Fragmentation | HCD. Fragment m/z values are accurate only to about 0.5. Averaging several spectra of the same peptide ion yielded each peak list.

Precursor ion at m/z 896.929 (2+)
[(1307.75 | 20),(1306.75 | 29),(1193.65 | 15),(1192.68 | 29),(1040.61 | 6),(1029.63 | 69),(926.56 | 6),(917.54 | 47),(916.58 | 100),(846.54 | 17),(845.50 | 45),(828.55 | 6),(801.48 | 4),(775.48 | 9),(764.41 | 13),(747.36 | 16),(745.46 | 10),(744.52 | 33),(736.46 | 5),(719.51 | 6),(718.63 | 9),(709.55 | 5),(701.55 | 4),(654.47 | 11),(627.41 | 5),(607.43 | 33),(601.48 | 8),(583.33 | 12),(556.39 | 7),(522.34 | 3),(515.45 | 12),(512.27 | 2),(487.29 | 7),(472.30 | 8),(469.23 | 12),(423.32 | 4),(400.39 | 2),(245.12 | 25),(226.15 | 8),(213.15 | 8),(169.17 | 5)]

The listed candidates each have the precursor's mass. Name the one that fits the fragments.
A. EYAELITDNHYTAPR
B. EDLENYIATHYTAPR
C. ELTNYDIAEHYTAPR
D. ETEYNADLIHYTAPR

B fits best. b and y ions matched in the spectrum: 4 for A, 14 for B, 5 for C and 2 for D.

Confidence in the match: 99%
Matched peaks: b2 245.12 | y7(2+) 423.32 | b4-18 469.23 | b4 487.29 | y9(2+) 515.45 | b5-18 583.33 | b5 601.48 | y5 607.43 | y12-18(2+) 709.55 | y12(2+) 718.63 | a6 736.46 | y6 744.52 | y6 isotope 745.46 | b6-17 747.36 | b6 764.41 | y7-17 828.55 | y7 845.50 | y7 isotope 846.54 | y8 916.58 | y8 isotope 917.54 | y9 1029.63 | y10 1192.68 | y10 isotope 1193.65 | y11 1306.75 | y11 isotope 1307.75